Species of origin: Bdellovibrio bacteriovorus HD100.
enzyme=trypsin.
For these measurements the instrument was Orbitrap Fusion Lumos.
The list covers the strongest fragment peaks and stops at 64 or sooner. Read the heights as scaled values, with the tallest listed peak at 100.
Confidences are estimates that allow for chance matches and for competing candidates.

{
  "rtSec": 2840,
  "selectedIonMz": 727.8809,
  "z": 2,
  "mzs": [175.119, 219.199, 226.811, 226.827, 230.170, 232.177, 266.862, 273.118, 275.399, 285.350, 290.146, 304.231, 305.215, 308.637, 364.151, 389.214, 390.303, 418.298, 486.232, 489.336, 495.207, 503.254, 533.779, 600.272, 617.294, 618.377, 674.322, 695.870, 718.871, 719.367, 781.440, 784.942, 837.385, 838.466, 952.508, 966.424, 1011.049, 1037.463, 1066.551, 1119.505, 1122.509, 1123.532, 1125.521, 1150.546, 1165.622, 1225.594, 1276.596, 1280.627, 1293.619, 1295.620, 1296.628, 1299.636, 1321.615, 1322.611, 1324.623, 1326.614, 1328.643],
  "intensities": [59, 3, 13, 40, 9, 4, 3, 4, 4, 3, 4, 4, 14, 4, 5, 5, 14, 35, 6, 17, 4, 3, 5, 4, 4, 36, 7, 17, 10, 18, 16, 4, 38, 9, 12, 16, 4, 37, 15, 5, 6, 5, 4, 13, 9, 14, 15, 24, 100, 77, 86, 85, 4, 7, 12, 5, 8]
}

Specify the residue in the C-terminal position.
Arginine, written R.

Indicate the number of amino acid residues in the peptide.
Length: 10 residues.

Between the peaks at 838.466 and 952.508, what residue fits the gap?
Gap of 114.042 observed, consistent with residue mass 114.043 for asparagine (N).

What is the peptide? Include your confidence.
(tmtpro)-LAEYGNNVDR, 99%

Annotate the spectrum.
y1	175.119
y7	837.385
y9	1037.463
b3	618.377
b1	418.298
precursor-NH3++	719.367
b2	489.336
y8	966.424
b4	781.440
b7	1066.551
a1	390.303
cleaved tag	305.215
b6	952.508
precursor-H2O++	718.871
b8	1165.622
b5	838.466
y6	674.322
y4-NH3	486.232
y3	389.214
int AEY	364.151
y5-NH3	600.272
y5	617.294
y2	290.146
y2-NH3	273.118
y4	503.254

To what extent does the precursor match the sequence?
Theoretical m/z = 727.8816, thus error = -0.9 ppm.

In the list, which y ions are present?
y1, y2, y3, y4, y5, y6, y7, y8 and y9.

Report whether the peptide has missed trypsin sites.
No missed cleavages.